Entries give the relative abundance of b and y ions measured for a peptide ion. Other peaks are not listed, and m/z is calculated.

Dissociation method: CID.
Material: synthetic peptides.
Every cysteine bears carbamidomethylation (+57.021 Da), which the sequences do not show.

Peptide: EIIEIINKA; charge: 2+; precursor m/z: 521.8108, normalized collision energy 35
218.150	50 y2+
243.134	220 b2+
332.193	230 y3+
356.218	260 b3+
400.747	110 y7++
445.277	370 y4+
457.289	10 y8++
477.287	999 b8++
485.261	50 b4+
558.361	180 y5+
598.345	130 b5+
687.404	240 y6+
711.429	100 b6+
800.488	150 y7+
825.472	50 b7+
953.567	30 b8+

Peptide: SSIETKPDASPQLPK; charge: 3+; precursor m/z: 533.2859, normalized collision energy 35
175.071	50 b2+
243.158	20 y4++
244.166	10 y2+
288.155	20 b3+
291.684	30 y5++
335.200	20 y6++
417.198	40 b4+
476.759	100 y9++
508.748	30 b10++
518.246	30 b5+
540.806	40 y10++
582.361	110 y5+
591.330	350 y11++
655.851	999 y12++
669.393	30 y6+
712.393	969 y13++
740.430	10 y7+
755.909	40 y14++
952.510	20 y9+

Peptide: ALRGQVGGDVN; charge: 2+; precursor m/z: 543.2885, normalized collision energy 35
232.129	30 y2+
341.230	90 b3+
398.251	10 b4+
404.178	10 y4+
427.728	400 b9++
461.199	100 y5+
477.262	999 b10++
507.770	10 y10++
526.310	210 b5+
560.267	50 y6+
625.378	300 b6+
682.399	70 b7+
739.421	50 b8+
745.348	50 y8+
854.448	200 b9+
901.449	20 y9+
953.516	90 b10+

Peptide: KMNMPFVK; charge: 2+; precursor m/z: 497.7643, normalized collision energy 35
147.113	96 y1+
245.655	14 y4++
246.181	82 y2+
260.143	55 b2+
301.643	14 b5++
368.197	27 y6++
374.186	68 b3+
375.177	301 b6++
393.250	55 y3+
424.712	68 b7++
433.717	110 y7++
490.302	301 y4+
505.226	55 b4+
602.279	82 b5+
621.343	164 y5+
735.386	506 y6+
749.347	260 b6+
848.416	616 b7+
866.426	999 y7+

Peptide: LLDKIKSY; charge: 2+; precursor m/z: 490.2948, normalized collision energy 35
182.081	220 y1+
227.175	200 b2+
269.113	260 y2+
292.194	20 b5++
319.697	40 y5++
342.202	100 b3+
356.242	20 b6++
377.211	220 y6++
397.208	130 y3+
399.758	280 b7++
433.753	360 y7++
470.297	130 b4+
510.292	140 y4+
583.381	270 b5+
638.387	190 y5+
711.476	260 b6+
753.414	999 y6+
798.508	120 b7+
866.498	120 y7+

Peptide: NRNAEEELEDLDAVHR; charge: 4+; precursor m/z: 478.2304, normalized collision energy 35
175.119	30 y1+
206.127	10 y3++
228.619	30 b4++
241.645	40 y4++
271.151	50 b2+
293.141	330 b5++
299.159	30 y5++
312.178	80 y2+
318.826	20 y8+++
355.701	100 y6++
356.521	190 y9+++
357.662	250 b6++
385.194	80 b3+
399.535	120 y10+++
411.246	60 y3+
413.214	490 y7++
422.183	410 b7++
442.549	220 y11+++
456.231	320 b4+
482.283	40 y4+
485.563	20 y12+++
509.242	50 y13+++
534.278	480 y9++
543.247	60 b9++
547.257	30 y14+++
579.268	30 b15+++
585.274	200 b5+
597.310	60 y5+
598.799	759 y10++
600.760	40 b10++
657.302	20 b11++
663.320	999 y11++
710.394	40 y6+
714.317	100 b6+
727.842	40 y12++
825.421	20 y7+
843.359	80 b7+

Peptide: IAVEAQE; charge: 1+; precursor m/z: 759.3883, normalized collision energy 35
276.119	70 y2+
284.197	30 b3+
347.156	100 y3+
413.239	150 b4+
476.199	160 y4+
484.277	370 b5+
575.267	230 y5+
612.335	999 b6+
646.304	50 y6+

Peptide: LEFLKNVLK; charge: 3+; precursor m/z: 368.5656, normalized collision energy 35
130.602	10 y2++
147.113	20 y1+
243.134	150 b2+
260.197	20 y2+
301.205	20 y5++
357.747	50 y6++
359.265	30 y3+
390.202	20 b3+
422.750	20 b7++
431.281	999 y7++
473.308	30 y4+
495.803	450 y8++
503.286	10 b4+
601.403	30 y5+
844.493	10 b7+

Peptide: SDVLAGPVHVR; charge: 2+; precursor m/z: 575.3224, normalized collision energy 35
175.119	20 y1+
203.066	10 b2+
274.187	90 y2+
302.135	280 b3+
304.187	20 y5++
332.698	60 y6++
368.217	100 y7++
411.246	100 y3+
415.219	130 b4+
424.759	260 y8++
474.293	400 y9++
486.256	200 b5+
510.315	20 y4+
531.806	10 y10++
543.277	80 b6+
607.367	370 y5+
664.389	999 y6+
735.426	729 y7+
739.398	20 b8+
848.510	170 y8+
876.457	40 b9+
947.578	10 y9+
975.526	50 b10+

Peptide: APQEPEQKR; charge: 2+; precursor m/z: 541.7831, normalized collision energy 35
169.097	20 b2+
175.119	50 y1+
280.661	10 y4++
297.156	30 b3+
303.214	30 y2+
329.188	90 y5++
426.198	340 b4+
431.272	140 y3+
457.738	150 y7++
506.265	999 y8++
523.251	30 b5+
560.315	30 y4+
652.294	60 b6+
657.368	989 y5+
780.352	20 b7+
786.410	340 y6+
908.447	70 b8+
914.469	170 y7+